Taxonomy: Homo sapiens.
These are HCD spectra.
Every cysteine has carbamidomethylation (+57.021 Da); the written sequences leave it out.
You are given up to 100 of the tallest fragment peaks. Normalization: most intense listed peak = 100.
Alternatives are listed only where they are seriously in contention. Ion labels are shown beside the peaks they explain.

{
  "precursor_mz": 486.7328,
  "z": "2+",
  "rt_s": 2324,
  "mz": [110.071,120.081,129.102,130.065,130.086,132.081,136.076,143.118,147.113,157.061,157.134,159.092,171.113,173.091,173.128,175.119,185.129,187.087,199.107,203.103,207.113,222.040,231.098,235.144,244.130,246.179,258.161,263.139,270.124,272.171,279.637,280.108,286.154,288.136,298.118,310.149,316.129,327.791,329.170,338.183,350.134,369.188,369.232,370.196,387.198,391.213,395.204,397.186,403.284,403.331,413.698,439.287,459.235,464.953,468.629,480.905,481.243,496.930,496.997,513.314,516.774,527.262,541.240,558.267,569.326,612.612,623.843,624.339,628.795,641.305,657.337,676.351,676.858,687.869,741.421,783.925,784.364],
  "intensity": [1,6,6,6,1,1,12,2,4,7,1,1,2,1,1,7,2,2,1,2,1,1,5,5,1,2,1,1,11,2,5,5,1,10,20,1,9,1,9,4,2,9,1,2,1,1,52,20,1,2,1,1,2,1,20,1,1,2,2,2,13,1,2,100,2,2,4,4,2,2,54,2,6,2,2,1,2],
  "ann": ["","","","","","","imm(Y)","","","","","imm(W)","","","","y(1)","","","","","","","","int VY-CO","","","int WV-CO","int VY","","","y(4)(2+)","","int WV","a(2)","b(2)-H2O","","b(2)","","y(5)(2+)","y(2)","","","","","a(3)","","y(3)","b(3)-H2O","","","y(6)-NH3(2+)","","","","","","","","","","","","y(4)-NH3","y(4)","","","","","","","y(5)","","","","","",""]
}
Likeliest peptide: EWVYGYR, probability 98%
PTMs: none
Formula: C47H61N11O12
Calculated mass: 971.4501 Da
Intensity explained: 65%
Bonds covered: 5 of 6
Stretches of unproven order: E1-W2